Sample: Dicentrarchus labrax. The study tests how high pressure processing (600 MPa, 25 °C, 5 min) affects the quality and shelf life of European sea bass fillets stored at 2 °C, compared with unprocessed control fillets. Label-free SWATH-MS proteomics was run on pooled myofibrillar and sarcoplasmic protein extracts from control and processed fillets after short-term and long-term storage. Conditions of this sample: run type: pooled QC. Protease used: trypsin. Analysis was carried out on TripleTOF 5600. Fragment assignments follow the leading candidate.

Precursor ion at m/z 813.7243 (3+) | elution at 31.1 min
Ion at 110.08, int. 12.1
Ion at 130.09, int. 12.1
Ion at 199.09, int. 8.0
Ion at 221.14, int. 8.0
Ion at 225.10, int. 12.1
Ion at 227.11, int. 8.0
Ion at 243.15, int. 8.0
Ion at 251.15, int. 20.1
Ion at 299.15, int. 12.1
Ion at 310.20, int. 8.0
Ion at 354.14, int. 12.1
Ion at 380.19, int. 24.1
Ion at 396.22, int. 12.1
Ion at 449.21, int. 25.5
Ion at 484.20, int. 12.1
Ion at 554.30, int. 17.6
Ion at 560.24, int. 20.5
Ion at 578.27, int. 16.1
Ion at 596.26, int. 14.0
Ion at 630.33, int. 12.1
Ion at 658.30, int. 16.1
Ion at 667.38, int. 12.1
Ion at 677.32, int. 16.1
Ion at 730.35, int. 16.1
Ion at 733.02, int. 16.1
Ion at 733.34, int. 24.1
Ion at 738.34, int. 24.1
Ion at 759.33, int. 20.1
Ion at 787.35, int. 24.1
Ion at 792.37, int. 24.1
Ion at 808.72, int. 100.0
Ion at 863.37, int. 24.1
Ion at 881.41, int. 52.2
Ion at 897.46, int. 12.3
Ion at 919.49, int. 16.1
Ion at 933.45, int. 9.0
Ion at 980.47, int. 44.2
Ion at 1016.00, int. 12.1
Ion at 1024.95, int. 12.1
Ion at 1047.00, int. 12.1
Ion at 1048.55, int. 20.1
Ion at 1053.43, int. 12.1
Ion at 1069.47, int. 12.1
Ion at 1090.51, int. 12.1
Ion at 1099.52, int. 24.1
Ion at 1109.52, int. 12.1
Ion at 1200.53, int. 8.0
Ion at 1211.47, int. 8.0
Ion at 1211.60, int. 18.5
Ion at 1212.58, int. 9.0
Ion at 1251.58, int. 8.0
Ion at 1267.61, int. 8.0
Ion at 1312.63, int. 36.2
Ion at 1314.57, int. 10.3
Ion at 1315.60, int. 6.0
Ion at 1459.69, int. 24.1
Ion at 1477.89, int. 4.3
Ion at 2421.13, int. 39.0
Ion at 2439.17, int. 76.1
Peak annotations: {"y4": 554.30, "y5 +L": 667.38, "y7 +DH": 919.49, "y9 +YE": 1211.60, "y10 +T": 1312.63, "y11 +F": 1459.69, "y11(2+)": 730.35, "b3 +ELH": 380.19, "b5 +SE": 596.26, "b8 +VDA": 881.41, "b9 +V": 980.47, "b17(2+)": 1024.95, "y1-NH3": 130.09, "y18-NH3(2+)": 1090.51, "b4-H2O": 449.21, "b6-H2O": 677.32, "b7-H2O": 792.37, "b8-H2O": 863.37, "b10-H2O": 1109.52, "parent": 2439.17}
Proposed sequence: ELHSEVDAVFTYEDHLYMIK
Match confidence: very strong, 99%
PTMs: none
Chemical formula: C111H163N25O35S
Theoretical neutral mass: 2438.1464 Da
Precursor mass error: +1.9 ppm